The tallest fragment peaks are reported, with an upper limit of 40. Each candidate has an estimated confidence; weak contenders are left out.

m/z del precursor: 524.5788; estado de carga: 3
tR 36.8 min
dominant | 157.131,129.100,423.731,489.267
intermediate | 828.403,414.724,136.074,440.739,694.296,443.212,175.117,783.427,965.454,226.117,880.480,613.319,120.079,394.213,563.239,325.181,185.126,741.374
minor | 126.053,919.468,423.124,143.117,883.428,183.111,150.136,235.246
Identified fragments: a2 = 157.131, y7 = 828.403, y11^2 = 694.296, y3 = 443.212, y1 = 175.117, y8 = 965.454, y5 = 613.319, imm. F = 120.079, y9^2 = 563.239, b2 = 185.126, y6 = 741.374
Proposed sequence: ALDFC(cam)HSQGIMHR [very strong, 99%]
Modifications: carbamidomethylation on C5
Precursor mass error: +0.8 ppm
Backbone bonds with an ion: 8 of 12
Neutral mass: 1570.715 Da

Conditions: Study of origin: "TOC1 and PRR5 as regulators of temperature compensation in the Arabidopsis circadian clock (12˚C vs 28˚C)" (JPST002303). The sample material stems from Arabidopsis thaliana. The sample was digested using trypsin. Data were collected with HCD fragmentation on Orbitrap Exploris 480.